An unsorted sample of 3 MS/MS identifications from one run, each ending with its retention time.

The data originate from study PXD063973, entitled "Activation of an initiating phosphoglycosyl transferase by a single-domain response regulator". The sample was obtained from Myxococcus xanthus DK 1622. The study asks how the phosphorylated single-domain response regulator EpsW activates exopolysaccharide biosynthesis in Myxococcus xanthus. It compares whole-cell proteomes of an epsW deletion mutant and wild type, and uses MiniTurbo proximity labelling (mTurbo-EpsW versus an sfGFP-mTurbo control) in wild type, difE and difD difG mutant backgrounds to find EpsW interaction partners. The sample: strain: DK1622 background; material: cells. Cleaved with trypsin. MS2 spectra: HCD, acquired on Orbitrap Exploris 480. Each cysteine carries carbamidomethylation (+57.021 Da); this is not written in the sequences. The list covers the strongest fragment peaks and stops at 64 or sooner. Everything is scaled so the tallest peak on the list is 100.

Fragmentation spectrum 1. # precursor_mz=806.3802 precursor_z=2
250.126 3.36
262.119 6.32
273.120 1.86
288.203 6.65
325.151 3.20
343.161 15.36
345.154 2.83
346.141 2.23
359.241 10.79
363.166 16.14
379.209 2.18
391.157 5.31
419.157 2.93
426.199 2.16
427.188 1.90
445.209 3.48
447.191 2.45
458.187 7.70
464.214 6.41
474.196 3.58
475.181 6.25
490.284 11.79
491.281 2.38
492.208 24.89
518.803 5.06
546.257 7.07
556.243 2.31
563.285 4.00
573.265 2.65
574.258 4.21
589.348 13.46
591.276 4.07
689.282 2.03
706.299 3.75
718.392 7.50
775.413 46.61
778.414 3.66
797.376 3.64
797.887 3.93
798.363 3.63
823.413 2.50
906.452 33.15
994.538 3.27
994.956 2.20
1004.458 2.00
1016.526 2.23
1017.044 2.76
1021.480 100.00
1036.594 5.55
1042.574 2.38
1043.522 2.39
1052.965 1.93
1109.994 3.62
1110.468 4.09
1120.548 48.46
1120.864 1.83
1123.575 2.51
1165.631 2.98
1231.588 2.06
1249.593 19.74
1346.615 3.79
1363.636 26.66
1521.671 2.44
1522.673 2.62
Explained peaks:
ion	m/z
y9	1021.480
y10	1120.548
y7	775.413
y8	906.452
y12	1363.636
b4	492.208
y11	1249.593
b3	363.166
internal-NEV	343.161
y5	589.348
y4	490.284
y3	359.241
internal-NEVD	458.187
y6	718.392
y2	288.203
a4	464.214
internal-FN	262.119
b4-NH3	475.181
b5	591.276
a5	563.285
y12-NH3	1346.615
b6	706.299
parent-H2O 2+	797.376
b4-H2O	474.196
internal-NEV-H2O	325.151
b3-H2O	345.154
b5-H2O	573.265
b3-NH3	346.141
y7-H2O 2+	379.209
y11-H2O	1231.588
b6-NH3	689.282
y9-NH3	1004.458
Possible sequences: {"TFNEVDMGEVMALR": "99%"}
Eluted at 31.3 min

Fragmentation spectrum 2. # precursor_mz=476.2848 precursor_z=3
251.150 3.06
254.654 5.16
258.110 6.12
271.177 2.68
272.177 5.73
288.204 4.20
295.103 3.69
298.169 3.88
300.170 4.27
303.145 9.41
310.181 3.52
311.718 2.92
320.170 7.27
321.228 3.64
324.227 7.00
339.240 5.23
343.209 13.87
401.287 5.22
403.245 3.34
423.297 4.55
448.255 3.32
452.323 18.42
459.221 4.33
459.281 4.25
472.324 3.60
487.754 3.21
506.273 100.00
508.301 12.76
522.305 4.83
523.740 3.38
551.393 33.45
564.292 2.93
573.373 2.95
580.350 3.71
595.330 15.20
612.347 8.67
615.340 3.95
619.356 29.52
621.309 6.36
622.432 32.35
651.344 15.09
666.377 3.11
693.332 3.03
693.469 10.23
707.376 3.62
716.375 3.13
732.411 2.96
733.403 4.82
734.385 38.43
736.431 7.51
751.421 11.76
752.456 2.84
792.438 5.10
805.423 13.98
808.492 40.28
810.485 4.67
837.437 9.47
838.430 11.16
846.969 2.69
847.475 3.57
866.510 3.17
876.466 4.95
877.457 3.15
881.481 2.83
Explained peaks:
ion	m/z
y4	506.273
b8	808.492
y6	734.385
b5	551.393
b6	622.432
y5	619.356
b4	452.323
y7	805.423
y3	343.209
b7	693.469
internal-YR	320.170
internal-PLL	324.227
internal-AAD	258.110
b3	339.240
y8	876.466
internal-PLLV	423.297
b3-H2O	321.228
y5 2+	310.181
y6-H2O	716.375
b6 2+	311.718
Possible sequences: {"KPLLVAADIYRPA": "99%"}
Eluted at 25.1 min

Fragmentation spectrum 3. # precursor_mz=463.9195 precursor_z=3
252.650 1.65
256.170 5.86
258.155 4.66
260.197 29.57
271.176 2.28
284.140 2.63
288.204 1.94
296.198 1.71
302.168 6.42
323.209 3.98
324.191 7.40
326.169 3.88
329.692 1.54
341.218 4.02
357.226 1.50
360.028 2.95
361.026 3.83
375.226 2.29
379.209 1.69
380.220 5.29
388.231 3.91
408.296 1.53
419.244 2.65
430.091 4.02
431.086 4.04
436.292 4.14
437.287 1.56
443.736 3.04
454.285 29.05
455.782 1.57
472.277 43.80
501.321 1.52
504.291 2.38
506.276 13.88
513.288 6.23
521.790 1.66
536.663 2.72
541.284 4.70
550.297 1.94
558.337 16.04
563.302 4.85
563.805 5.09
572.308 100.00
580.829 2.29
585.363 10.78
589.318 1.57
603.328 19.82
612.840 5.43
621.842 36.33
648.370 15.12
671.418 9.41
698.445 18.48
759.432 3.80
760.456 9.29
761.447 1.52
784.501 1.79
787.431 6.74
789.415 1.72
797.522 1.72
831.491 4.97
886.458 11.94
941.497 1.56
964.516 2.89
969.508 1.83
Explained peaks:
ion	m/z
y9 2+	572.308
y10 2+	621.842
y5	603.328
y4	506.276
y7	886.458
b6	787.431
y5 2+	302.168
y10-H2O 2+	612.840
y9-H2O 2+ isotope	563.805
y9-H2O 2+	563.302
internal-TRPW	541.284
internal-TR	258.155
a6	759.432
y7 2+	443.736
y3	419.244
internal-PW	284.140
b4	504.291
y2-NH3	271.176
y2	288.204
y6	789.415
y8 2+	521.790
b4 2+	252.650
internal-VTR	357.226
Possible sequences: {"FVTRPWPSMLR": "99%"}
Eluted at 26.3 min